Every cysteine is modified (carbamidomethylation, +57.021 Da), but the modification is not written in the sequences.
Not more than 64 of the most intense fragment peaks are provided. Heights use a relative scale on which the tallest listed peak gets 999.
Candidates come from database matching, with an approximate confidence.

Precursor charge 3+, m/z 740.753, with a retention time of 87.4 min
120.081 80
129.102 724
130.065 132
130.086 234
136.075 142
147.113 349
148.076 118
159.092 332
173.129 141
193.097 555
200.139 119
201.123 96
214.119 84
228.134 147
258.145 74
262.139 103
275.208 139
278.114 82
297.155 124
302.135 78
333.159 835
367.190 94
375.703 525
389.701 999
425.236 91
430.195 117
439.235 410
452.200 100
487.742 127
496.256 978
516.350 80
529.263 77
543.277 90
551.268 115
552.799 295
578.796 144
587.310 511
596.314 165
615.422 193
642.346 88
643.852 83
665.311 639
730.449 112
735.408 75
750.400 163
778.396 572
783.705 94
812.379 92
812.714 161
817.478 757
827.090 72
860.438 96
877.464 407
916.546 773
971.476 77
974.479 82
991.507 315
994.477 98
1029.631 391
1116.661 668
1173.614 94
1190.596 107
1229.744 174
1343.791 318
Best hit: [+43.0058]-RHDVNIVNLSLVSDVQIKK (confidence 75%)
Neutral mass: 2219.237 Da
Peak labels: y1-H2O 129.102, y1-NH3 130.086, y1 147.113, internal-LS-CO 173.129, internal-NI-CO 200.139, internal-LS 201.123, internal-VN 214.119, internal-NI 228.134, y2 275.208, internal-VSD 302.135, b5++ 333.159, b6++ 389.701, internal-SDVQ 430.195, b7++ 439.235, b3 452.200, b8-NH3++ 487.742, b8++ 496.256, y4 516.350, b4 551.268, b9++ 552.799, b10-H2O++ 587.310, b10++ 596.314, y5 615.422, b11-H2O++ 643.852, b5 665.311, y6 730.449, a6 750.400, b6 778.396, y7 817.478, b7-NH3 860.438, b7 877.464, y8 916.546, b8-NH3 974.479, b8 991.507, y9 1029.631, y10 1116.661, b10-H2O 1173.614, y11 1229.744, y12 1343.791

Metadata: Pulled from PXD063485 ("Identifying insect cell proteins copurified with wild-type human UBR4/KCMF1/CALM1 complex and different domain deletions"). The origin of the sample is Trichoplusia ni. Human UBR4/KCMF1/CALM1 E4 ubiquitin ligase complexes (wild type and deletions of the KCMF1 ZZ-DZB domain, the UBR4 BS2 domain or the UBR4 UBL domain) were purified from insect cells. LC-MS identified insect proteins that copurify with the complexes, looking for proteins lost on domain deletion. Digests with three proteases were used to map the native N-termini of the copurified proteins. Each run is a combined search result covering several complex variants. The sample: strain: High Five cells; material: purified recombinant human UBR4/KCMF1/CALM1 complex with copurified insect proteins; extract: HisTrap affinity and size-exclusion purification. The peptides come from proteins digested with trypsin. The peptide ions were fragmented by HCD; the mass spectrometer was Orbitrap Exploris 480.